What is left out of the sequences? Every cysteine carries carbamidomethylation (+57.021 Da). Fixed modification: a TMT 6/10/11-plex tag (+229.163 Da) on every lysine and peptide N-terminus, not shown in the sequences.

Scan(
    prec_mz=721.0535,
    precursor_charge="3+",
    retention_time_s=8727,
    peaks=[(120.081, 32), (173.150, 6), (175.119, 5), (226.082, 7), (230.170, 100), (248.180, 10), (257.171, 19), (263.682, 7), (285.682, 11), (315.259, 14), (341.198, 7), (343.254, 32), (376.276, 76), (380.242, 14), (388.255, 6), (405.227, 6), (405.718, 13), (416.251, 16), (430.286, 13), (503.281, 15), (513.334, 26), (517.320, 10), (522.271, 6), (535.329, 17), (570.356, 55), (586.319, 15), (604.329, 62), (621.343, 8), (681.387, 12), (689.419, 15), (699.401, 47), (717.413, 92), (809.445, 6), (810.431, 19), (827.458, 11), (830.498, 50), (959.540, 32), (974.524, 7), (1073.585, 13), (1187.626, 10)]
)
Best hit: WSTIIENNFQEGHK [high]
Modified residues: only the fixed ones | Mass error: +0.8 ppm | Intensity explained: 84% | Bonds covered: 13 of 13 | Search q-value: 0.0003 | From protein: Interferon-induced GTP-binding protein Mx1 (MX1, P20591) | Order not fixed by the main ion series: none
Assignments:
y1 +K	376.276
y2 +H	513.334
y2++	257.171
y3 +G	570.356
y3++	285.682
y4 +E	699.401
y5 +Q	827.458
y6 +F	974.524
b1 +W	416.251
b2 +S	503.281
b3 +T	604.329
b4 +I	717.413
b5 +I	830.498
b6 +E	959.540
b7 +N	1073.585
b8 +N	1187.626
y4-H2O	681.387
y4-H2O++	341.198
y5-H2O	809.445
y5-NH3	810.431
y5-H2O++	405.227
y5-NH3++	405.718
b3-H2O	586.319
a1	388.255
a4	689.419
Imm-F	120.081
intact tag	230.170

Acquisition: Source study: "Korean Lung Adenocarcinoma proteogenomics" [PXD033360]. The biological source of the sample is Homo sapiens. Sample conditions: material: lung tissue; clinical group: never-smoker lung adenocarcinoma without EGFR or ALK alteration; extract: tryptic peptides, high-pH reversed-phase fraction, global proteome; fraction: 6. Protease for the digest: trypsin. Tandem mass spectra were obtained on Q Exactive by means of HCD fragmentation.